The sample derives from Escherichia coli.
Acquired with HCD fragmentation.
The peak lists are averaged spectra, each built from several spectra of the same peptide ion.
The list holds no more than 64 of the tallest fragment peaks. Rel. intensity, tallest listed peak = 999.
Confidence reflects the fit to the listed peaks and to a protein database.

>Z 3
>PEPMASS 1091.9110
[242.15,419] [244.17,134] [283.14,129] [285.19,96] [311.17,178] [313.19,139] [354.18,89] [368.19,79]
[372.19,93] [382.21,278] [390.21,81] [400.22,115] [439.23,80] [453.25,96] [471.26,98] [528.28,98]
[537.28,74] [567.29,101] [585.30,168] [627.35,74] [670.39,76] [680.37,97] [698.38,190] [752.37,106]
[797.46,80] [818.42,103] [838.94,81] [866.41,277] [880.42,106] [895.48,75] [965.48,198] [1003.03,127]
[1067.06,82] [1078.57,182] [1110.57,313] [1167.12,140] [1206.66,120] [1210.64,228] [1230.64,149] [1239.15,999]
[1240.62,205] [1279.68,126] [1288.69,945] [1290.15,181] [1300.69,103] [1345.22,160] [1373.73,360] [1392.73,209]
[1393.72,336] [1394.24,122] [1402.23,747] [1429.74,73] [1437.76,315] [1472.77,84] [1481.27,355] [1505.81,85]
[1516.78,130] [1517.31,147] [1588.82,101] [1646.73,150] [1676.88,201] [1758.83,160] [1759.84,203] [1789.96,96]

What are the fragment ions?
1239.15 [y(23)++], 1288.69 [y(24)++], 1402.23 [y(27)++], 242.15 [b(3)], 1373.73 [y(26)++], 1481.27 [y(29)++], 1393.72 [y(27)-NH3++], 1437.76 [y(28)++], 1110.57 [y(20)++], 382.21 [b(5)-H2O], 866.41 [y(7)], 1210.64 [y(22)++], 1392.73 [y(12)], 1676.88 [y(15)], 965.48 [y(8)], 698.38 [b(9)], 1078.57 [y(9)], 585.30 [b(8)], 1345.22 [y(25)++], 1230.64 [y(23)-NH3++], 1167.12 [y(21)++], 313.19 [b(4)], 1516.78 [y(30)++], 1003.03 [y(18)++], 1279.68 [y(24)-H2O++], 1394.24 [y(27)-NH3++ isotope], 1206.66 [y(10)], 400.22 [b(5)], 752.37 [y(6)], 567.29 [b(8)-H2O], 471.26 [b(6)], 528.28 [b(7)], 680.37 [b(9)-H2O], 453.25 [b(6)-H2O], 1789.96 [y(16)], 285.19 [a(4)], 1505.81 [y(13)], 1472.77 [y(29)-NH3++], 1067.06 [y(19)++], 390.21 [y(3)], 838.94 [y(15)++], 797.46 [b(10)], 670.39 [a(9)], 895.48 [y(16)++], 537.28 [y(4)]

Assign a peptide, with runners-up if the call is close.
VAAASAGGIVGSLSQSQLGNLGEKLVNSQFSQR
ID confidence: 99%
Runners-up: nothing close

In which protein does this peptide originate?
Metalloprotease LoiP (loiP, P25894), residues 155 to 187.

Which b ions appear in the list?
b3, b4, b5, b6, b7, b8, b9 and b10.

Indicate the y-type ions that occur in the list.
y3, y4, y6, y7, y8, y9, y10, y12, y13, y15, y16, y18, y19, y20, y21, y22, y23, y24, y25, y26, y27, y28, y29 and y30.